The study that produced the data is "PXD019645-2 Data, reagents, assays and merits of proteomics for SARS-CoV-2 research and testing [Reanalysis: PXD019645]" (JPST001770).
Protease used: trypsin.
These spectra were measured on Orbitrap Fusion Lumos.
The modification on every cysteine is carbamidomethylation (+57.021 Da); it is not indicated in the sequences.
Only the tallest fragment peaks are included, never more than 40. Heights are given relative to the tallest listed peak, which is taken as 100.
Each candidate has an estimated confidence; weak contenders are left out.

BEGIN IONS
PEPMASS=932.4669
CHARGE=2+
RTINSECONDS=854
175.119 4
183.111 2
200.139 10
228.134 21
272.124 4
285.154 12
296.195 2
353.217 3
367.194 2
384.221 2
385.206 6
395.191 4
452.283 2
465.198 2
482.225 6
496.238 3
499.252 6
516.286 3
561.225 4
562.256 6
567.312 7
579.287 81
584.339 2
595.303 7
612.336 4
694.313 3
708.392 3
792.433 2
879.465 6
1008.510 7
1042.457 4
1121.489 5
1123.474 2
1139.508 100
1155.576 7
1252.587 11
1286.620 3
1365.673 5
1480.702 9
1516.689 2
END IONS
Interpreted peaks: 175.119: y1+ | 200.139: a2+ | 228.134: b2+ | 272.124: GVD internal | 285.154: b3+ | 367.194: b4-NH3+ | 384.221: b4+ | 385.206: LGVD internal | 482.225: b5-NH3+ | 499.252: b5+ | 561.225: PGYQD internal | 562.256: y5-NH3+ | 579.287: y5+ | 584.339: a6+ | 595.303: b6-NH3+ | 612.336: b6+ | 694.313: y6+ | 708.392: b7-NH3+ | 1042.457: y9+ | 1121.489: y10-H2O+ | 1139.508: y10+ | 1252.587: y11+ | 1365.673: y12+ | 1480.702: y13+
Candidates, best first:
- NLGVDLLPGYQDPYSGR, 99%
PTMs: none
Mass error: +1.6 ppm
Matched intensity: 84%
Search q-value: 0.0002